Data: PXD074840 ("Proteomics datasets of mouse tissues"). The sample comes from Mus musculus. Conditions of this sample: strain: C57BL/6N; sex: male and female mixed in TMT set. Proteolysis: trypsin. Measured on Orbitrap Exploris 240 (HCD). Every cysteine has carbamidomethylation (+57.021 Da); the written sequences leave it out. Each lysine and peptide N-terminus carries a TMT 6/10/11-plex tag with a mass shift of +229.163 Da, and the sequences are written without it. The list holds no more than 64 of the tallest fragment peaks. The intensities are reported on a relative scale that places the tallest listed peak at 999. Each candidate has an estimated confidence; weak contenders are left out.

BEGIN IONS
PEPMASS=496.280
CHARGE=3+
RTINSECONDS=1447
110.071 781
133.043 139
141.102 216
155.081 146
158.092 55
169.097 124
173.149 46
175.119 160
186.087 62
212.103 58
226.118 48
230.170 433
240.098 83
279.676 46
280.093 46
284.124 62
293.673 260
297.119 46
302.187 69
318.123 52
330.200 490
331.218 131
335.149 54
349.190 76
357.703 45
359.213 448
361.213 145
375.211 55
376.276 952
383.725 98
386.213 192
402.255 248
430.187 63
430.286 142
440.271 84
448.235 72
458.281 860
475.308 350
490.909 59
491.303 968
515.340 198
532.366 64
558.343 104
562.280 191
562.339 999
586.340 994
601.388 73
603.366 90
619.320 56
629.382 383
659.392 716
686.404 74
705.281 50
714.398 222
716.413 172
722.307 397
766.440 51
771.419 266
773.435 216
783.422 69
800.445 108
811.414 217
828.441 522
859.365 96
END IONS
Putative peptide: EVQQGGPADK - 99%
Molecular formula: C58[13C]8H109N15[15N]2O21 | Matched intensity: 67% | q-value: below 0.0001 | Protein's organism: Mus musculus | Observed mass: 1485.818 Da | Order taken from the database: none
Marked peaks: 376.276: y1 | 491.303: y2 | 562.339: y3 | 659.392: y4 | 330.200: y4²⁺ | 716.413: y5 | 773.435: y6 | 359.213: b1 | 458.281: b2 | 586.340: b3 | 714.398: b4 | 771.419: b5 | 828.441: b6 | 440.271: b2-H2O | 811.414: b6-NH3 | 331.218: a1 | 430.286: a2 | 558.343: a3 | 686.404: a4 | 800.445: a6 | 141.102: PA-CO internal | 155.081: GP internal | 158.092: QG-CO internal | 169.097: PA internal | 186.087: QG internal | 212.103: GGP internal | 226.118: GPA internal | 284.124: PAD internal | 230.170: intact tag